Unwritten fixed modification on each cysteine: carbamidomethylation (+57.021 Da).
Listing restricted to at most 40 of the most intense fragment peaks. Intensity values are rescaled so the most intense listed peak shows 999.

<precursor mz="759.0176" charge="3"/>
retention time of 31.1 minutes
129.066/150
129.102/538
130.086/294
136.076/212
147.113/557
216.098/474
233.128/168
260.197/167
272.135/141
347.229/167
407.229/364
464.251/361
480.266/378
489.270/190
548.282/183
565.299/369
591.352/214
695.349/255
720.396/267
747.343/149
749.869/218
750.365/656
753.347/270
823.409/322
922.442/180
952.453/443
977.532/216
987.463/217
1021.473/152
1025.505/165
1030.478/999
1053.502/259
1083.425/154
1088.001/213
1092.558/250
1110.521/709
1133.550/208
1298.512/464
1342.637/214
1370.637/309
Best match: TNSESDREYTN[Deamidated]EKELMSLK (confidence 0.98)
Calculated mass: 2274.0322 Da | Error: -0.5 ppm | Share of listed intensity explained: 50% | Bonds covered: 9 of 18 | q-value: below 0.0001 | Measured neutral mass: 2274.031 Da
Assignments: y1 147.113 | y2 260.197 | y3 347.229 | y5 591.352 | y6 720.396 | y8 977.532 | y8++ 489.270 | y9 1092.558 | y15++ 922.442 | y17++ 1030.478 | b2 216.098 | b11 1298.512 | y1-H2O 129.102 | y1-NH3 130.086 | y8-H2O++ 480.266 | y17-H2O++ 1021.473 | prec-NH3+++ 753.347 | DR internal 272.135 | immonium Y 136.076

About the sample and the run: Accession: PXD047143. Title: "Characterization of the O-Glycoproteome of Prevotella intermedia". In terms of species, the sample is from Prevotella intermedia ATCC 25611 = DSM 20706. Experimental condition: strain: ATCC 25611. Cleaved with trypsin. Analysis was carried out on Orbitrap Fusion Lumos.